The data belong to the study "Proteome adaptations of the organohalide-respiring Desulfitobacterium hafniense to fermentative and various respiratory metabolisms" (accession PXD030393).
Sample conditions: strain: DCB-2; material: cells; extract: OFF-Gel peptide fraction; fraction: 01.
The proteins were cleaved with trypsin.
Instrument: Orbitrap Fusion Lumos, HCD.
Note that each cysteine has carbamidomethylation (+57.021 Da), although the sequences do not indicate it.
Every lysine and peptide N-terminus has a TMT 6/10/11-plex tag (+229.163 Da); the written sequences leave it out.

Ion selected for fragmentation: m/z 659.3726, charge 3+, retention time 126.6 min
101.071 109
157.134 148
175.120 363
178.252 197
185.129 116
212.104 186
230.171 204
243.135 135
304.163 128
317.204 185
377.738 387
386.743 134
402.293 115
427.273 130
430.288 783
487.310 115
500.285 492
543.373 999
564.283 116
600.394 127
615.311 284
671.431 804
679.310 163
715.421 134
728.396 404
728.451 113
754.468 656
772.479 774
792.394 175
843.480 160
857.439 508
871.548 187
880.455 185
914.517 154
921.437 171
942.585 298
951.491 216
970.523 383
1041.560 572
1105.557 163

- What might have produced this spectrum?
  SLLQTVALEIDM(+15.99)IER
Posterior probability: 99%

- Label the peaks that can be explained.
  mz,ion
101.071,immonium Q
157.134,AL-CO internal
175.120,y1
185.129,AL internal
230.171,cleaved tag
243.135,LE internal
304.163,y2
317.204,b1
402.293,a2
430.288,b2
500.285,y4-CH4SO
543.373,b3
564.283,y4
615.311,y5-CH4SO
671.431,b4
679.310,y5
728.396,y6-CH4SO
754.468,b5-H2O
772.479,b5
792.394,y6
857.439,y7-CH4SO
871.548,b6
921.437,y7
942.585,b7
970.523,y8-CH4SO
1041.560,y9-CH4SO
1105.557,y9

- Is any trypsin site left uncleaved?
  It has none.

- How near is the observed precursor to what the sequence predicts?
  Since the calculated m/z is 659.3694, the error works out to +4.9 ppm.